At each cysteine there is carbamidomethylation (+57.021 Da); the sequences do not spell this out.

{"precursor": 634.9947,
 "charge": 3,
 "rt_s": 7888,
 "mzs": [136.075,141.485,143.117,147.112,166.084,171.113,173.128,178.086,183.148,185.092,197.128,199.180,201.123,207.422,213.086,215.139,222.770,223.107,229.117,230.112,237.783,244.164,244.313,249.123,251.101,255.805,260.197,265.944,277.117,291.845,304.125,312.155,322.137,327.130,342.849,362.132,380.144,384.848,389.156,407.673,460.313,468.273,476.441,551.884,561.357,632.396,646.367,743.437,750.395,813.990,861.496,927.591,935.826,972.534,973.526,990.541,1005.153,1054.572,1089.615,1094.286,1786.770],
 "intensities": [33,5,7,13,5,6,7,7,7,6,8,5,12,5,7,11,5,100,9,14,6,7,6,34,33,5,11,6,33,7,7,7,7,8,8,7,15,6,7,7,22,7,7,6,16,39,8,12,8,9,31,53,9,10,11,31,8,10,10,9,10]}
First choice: SYEISSFVETQATSLLK
Match probability: 0.99
Modified residues: none
Elemental formula: C85H135N19O30
Mass error: +0.0 ppm
Intensity explained: 54%
Bond coverage: 10 of 16
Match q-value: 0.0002
Source protein: 1-phosphatidylinositol 4,5-bisphosphate phosphodiesterase (MEDL_34141, A0A8S3SHQ6)
Position in protein: 600-616
Species: Mytilus edulis
Precursor neutral mass: 1901.962 Da
Annotated peaks:
136.075  immonium Y
147.112  y1+
173.128  internal IS-CO
201.123  internal IS
223.107  a2+
229.117  internal VE
230.112  internal TQ
251.101  b2+
260.197  y2+
304.125  internal SSF-H2O
322.137  internal SSF
362.132  b3-H2O+
380.144  b3+
460.313  y4+
561.357  y5+
632.396  y6+
743.437  y7-NH3+
861.496  y8+
972.534  y9-H2O+
973.526  y9-NH3+
990.541  y9+
1089.615  y10+

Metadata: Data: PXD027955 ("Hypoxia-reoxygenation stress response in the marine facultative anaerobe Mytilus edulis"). This sample is of Mytilus edulis origin. Recorded for this sample: material: digestive gland mitochondria; extract: phosphoprotein enrichment; treatment: normoxic control. Digestion enzyme: trypsin. Mass spectrometer used: Q Exactive.